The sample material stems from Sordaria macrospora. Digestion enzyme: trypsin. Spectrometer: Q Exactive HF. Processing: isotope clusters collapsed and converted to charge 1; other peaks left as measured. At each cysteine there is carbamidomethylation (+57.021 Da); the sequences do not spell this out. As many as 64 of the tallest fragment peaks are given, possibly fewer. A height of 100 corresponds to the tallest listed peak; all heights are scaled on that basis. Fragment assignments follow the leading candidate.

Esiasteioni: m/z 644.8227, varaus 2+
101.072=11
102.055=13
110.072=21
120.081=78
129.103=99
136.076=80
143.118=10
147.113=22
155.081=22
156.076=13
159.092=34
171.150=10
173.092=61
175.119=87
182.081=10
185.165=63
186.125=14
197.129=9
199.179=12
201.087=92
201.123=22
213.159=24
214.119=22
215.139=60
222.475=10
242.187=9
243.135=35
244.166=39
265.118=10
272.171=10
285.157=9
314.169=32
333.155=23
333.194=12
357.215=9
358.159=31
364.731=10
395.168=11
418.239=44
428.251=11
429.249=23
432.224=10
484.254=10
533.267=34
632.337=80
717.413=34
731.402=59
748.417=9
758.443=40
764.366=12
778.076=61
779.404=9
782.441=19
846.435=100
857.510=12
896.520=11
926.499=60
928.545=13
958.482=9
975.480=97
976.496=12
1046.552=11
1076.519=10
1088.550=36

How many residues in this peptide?
Peptide length = 12 residues.

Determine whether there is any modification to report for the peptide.
No, none to report.

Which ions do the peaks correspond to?
y8+ 846.435, y9+ 975.480, b2+ 201.087, y1+ 175.119, y6+ 632.337, a2+ 173.092, y7+ 731.402, y4+ 418.239, y10+ 1088.550, y5+ 533.267, b3+ 314.169, int. IED 358.159, E immonium 102.055

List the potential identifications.
1. AEIEDVVDAATR (99%)

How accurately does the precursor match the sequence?
The deviation from the calculated m/z of 644.8226 is +0.1 ppm.

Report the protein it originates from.
NAD(P)-binding protein (SMACR_01247, A0A8S8ZJX2), residues 284 to 295.

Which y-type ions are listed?
y1, y4, y5, y6, y7, y8, y9 and y10.